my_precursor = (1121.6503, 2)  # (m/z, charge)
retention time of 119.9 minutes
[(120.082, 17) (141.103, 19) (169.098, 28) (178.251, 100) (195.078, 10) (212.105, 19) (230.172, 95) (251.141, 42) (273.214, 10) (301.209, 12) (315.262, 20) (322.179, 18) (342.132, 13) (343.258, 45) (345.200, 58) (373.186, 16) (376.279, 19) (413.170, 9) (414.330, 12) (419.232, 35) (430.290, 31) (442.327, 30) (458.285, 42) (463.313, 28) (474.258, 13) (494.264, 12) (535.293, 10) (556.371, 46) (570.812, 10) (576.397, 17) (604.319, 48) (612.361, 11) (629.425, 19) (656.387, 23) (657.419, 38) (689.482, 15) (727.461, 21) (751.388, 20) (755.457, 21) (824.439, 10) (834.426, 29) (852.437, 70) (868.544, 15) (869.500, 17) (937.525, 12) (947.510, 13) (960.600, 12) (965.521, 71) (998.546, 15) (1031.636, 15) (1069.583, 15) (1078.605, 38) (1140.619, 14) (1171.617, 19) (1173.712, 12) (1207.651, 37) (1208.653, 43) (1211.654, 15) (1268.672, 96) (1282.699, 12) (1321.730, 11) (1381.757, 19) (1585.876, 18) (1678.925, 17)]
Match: [+229.1629]-LVNTPDEAAAAAAEILSK[+229.1629] [99%]
Modifications: a TMT 6/10/11-plex tag on the N-terminus and a TMT 6/10/11-plex tag on K18
Molecular formula: C93[13C]8H170N22[15N]2O32
Monoisotopic mass: 2241.2622 Da
Explained intensity: 33%
Bond coverage: 14 of 17
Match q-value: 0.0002
Species: Desulfitobacterium hafniense
What each peak is: 230.172 = intact tag | 315.262 = a1 | 342.132 = internal PDE | 343.258 = b1 | 376.279 = y1 | 413.170 = internal PDEA | 414.330 = a2 | 442.327 = b2 | 463.313 = y2 | 556.371 = b3 | 576.397 = y3 | 629.425 = a4 | 657.419 = b4 | 689.482 = y4 | 869.500 = b6 | 960.600 = y7 | 998.546 = b7 | 1031.636 = y8 | 1069.583 = b8 | 1140.619 = b9 | 1173.712 = y10 | 1211.654 = b10 | 1282.699 = b11 | 1585.876 = y14

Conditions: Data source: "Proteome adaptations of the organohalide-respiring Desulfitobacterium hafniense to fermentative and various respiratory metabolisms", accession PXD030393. The sample was prepared from Desulfitobacterium hafniense DCB-2. Sample details: strain: DCB-2; material: cells; extract: OFF-Gel peptide fraction; fraction: 01. Protease for the digest: trypsin. Mass spectrometer: Orbitrap Fusion Lumos. Fragmentation method: HCD.